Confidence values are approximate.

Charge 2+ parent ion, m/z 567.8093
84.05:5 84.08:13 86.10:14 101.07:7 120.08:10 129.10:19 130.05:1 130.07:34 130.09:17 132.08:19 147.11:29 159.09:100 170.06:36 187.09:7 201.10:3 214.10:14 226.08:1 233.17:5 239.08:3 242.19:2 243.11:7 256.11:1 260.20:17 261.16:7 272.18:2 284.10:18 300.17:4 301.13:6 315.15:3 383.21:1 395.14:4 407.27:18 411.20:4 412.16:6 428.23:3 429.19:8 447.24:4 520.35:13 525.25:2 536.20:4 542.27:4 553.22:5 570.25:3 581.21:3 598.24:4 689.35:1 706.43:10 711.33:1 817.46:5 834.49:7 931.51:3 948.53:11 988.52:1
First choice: WNQWLFLK 99%
Mods: none; Elemental formula: C58H79N13O11; Monoisotopic mass: 1133.6022 Da; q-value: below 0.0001; Measured neutral mass: 1133.604 Da
Marked peaks:
ion	m/z
immonium Q-NH3	84.05
immonium K-NH3	84.08
immonium L/I	86.10
immonium Q	101.07
immonium F	120.08
y1-H2O+	129.10
y1-NH3+	130.09
y1+	147.11
immonium W	159.09
int(LF-CO)	233.17
y2-H2O+	242.19
int(NQ)	243.11
y2+	260.20
int(LF)	261.16
int(WL-CO)	272.18
b2-NH3+	284.10
int(WL)	300.17
b2+	301.13
int(QW)	315.15
y3+	407.27
b3-NH3+	412.16
int(QWL)	428.23
b3+	429.19
int(WLF)	447.24
y4+	520.35
int(NQWL)	542.27
b4-NH3+	598.24
y5+	706.43
b5-NH3+	711.33
y6-NH3+	817.46
y6+	834.49
y7-NH3+	931.51
y7+	948.53

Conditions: Biological source: Microbacterium sp. Recorded for this sample: strain: HG3. Digestion was done with trypsin. Data acquired on Q Exactive HF.